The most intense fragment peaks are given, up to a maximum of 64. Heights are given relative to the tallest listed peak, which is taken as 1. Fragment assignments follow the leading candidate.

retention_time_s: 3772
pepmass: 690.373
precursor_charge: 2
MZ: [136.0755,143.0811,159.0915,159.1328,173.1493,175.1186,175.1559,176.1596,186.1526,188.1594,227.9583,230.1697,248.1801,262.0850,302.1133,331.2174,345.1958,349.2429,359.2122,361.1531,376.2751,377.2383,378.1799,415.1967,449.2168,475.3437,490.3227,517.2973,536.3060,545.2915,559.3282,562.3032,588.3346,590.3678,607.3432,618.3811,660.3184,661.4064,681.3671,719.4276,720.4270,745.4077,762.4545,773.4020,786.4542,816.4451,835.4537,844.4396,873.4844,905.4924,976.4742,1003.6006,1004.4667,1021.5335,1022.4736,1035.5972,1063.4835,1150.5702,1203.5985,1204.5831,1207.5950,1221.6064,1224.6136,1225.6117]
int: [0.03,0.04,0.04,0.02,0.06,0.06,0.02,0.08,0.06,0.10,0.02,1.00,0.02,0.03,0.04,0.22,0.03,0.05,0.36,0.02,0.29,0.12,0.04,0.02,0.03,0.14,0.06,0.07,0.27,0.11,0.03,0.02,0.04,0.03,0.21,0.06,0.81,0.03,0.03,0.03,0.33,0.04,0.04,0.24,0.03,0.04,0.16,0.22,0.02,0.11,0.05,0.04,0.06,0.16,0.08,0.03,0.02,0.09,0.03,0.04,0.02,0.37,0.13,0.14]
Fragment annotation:
intact tag 230.1697
b3 660.3184
b1 359.2122
y4 720.4270
y1 376.2751
y2 536.3060
b4 773.4020
b5 844.4396
a1 331.2174
y3 607.3432
y6 1021.5335
y5 835.4537
b2 545.2915
a2 517.2973
b6 1004.4667
a6 976.4742
immonium W 159.0915
a4 745.4077
a5 816.4451
int. WD 302.1133
parent-H2O^2 681.3671
int. WDL 415.1967
Peptide candidates:
1. (tmt)-EWDLAC(cam)K(tmt) (confidence 99%)
PTMs: a TMT 6/10/11-plex tag on the N-terminus, carbamidomethylation on C6 and a TMT 6/10/11-plex tag on K7; Formula: C56[13C]8H100N12[15N]2O17S; Calculated monoisotopic mass: 1378.7321 Da; Explained intensity: 66%; Cleavages seen: 6 of 6; Precursor neutral mass: 1378.731 Da; Order not shown by the fragments: none

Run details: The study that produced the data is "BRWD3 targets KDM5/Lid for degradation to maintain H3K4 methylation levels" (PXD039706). The sample derives from Drosophila melanogaster. Recorded for this sample: material: embryos; time: 18-24 h after egg laying; extract: anti-HA immunoprecipitation; mixed conditions: BRWD3-HA IP and Oregon-R control IP, 3 replicates each. Proteins were subjected to digestion with trypsin. Run on Orbitrap Fusion, fragmented with HCD.